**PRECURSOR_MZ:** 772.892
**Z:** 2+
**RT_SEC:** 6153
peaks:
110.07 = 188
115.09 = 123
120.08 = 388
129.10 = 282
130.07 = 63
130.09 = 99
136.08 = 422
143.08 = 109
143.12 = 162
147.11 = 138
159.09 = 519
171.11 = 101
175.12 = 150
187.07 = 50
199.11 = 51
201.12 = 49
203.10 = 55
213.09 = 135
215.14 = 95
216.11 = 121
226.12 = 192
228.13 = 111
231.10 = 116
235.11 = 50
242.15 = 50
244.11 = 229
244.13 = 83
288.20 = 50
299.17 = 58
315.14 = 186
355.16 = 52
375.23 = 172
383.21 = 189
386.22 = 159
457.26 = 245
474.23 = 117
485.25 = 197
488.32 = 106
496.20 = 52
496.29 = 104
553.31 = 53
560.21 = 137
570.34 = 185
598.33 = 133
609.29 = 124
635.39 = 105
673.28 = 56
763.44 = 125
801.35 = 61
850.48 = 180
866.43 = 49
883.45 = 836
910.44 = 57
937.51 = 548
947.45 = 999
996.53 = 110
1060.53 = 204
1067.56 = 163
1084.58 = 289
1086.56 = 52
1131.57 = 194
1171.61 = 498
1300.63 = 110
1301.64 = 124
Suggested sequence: GLGWALPGM(ox)EELQK
How sure: probable
Runners-up: nothing close
Modifications: oxidation on M9
Calculated monoisotopic mass: 1543.7705 Da
Share of listed intensity explained: 45%
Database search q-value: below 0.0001
Measured neutral mass: 1543.769 Da
Residues whose order the peaks leave open: G1-L2, P7-Q13
Fragment matches:
147.11 → y1
947.45 → y8
474.23 → y8^2
1060.53 → y9
1131.57 → y10
171.11 → b2
228.13 → b3
485.25 → b5
598.33 → b6
129.10 → y1-H2O
130.09 → y1-NH3
883.45 → y8-CH4SO
996.53 → y9-CH4SO
1300.63 → y11-NH3
143.12 → a2
457.26 → a5
570.34 → a6
315.14 → int(GWA)
159.09 → immonium W
1301.64 → y11-NH3 M+1
Further peaks fit a co-eluting peptide: AATESFSSQFLSLR (2+), giving b2 143.08, y1 175.12, b3 244.13, y2 288.20, y3 375.23, y4 488.32, y5 635.39, y6 763.44, y8 937.51, y9 1084.58, y10 1171.61

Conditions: This one is from Mytilus edulis. Sample details: material: digestive gland mitochondria; extract: phosphoprotein enrichment; treatment: normoxic control. Peptides were produced with trypsin as the protease. The mass spectrometer was Q Exactive.